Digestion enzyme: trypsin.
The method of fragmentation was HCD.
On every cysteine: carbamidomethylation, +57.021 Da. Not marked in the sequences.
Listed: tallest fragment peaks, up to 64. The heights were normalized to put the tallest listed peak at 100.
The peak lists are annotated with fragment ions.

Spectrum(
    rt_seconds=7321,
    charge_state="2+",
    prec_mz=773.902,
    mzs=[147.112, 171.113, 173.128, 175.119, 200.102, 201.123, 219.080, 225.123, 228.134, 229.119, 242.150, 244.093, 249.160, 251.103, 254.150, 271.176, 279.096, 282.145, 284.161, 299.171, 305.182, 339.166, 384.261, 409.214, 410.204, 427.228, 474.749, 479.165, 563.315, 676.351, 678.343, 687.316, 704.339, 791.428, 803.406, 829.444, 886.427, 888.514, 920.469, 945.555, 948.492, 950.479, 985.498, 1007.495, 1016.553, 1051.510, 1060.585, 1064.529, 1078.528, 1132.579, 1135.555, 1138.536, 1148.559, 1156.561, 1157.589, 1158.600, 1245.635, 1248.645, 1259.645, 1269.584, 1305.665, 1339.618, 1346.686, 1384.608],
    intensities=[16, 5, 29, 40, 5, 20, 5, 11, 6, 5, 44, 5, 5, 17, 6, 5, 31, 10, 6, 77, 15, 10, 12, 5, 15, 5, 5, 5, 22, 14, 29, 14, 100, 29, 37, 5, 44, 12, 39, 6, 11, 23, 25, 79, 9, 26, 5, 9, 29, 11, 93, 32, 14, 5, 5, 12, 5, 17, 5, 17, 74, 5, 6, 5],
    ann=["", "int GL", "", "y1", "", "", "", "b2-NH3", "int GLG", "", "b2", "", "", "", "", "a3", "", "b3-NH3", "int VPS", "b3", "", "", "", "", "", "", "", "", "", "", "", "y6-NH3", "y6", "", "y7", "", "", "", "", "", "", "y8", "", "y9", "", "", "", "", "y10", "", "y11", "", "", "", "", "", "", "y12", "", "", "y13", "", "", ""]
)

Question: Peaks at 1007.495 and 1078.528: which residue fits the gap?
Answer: The spacing comes out at 71.033. That corresponds to alanine (A), residue mass 71.037.

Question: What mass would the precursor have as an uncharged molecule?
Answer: Neutral mass: 1545.789 Da; formula: (m/z − 1.00728) × 2.

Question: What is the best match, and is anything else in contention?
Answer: IQGLGAGFVPSVMDR
ID confidence: 90%
Likely interfering peptide: RLSTPDTDVYLDGTSLEVIVK/3 at m/z 774.41, with y1 at 147.112, b8 at 886.427, y9 at 945.555, b9 at 985.498, y10 at 1060.585, b10 at 1148.559